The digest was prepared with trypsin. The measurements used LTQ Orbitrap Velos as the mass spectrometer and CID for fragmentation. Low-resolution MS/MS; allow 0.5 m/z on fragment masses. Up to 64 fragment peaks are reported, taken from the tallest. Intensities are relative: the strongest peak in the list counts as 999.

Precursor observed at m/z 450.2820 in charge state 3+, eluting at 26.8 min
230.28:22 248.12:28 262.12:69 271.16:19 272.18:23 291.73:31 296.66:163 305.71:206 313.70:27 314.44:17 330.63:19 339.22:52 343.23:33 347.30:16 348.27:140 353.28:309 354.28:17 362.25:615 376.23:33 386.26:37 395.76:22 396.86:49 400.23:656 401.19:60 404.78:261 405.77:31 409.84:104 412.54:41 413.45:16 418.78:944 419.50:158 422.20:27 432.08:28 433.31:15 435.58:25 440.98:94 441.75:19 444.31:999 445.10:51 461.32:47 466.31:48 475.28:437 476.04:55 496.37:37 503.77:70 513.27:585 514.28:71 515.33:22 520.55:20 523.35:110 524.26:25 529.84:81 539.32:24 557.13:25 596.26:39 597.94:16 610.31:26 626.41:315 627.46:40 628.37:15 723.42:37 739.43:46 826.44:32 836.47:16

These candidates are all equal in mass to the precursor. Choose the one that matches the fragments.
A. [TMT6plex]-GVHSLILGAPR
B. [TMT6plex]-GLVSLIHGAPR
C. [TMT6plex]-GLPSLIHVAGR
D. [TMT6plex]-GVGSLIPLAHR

A, peptide [TMT6plex]-GVHSLILGAPR. Matched ions (b and y): 21 for A, 6 for B, 4 for C and 5 for D.

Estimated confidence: near certain
Assignments:
- precursor-H2O+++, 444.31
- b6++, 418.78
- y4, 400.23
- b5++, 362.25
- y5, 513.27
- b7++, 475.28
- y6, 626.41
- b5-H2O++, 353.28
- y8-H2O++, 404.78
- b4++, 305.71
- b4-H2O++, 296.66
- b3, 523.35
- b6-H2O++, 409.84
- y5 isotope, 514.28
- b8++, 503.77
- y4 isotope, 401.19
- y7, 739.43
- y6 isotope, 627.46
- b2, 386.26
- b5, 723.42
- y3, 343.23
- y8, 826.44
- y6++, 313.70
- b4, 610.31
- b3 isotope, 524.26
- b9++, 539.32
- y2, 272.18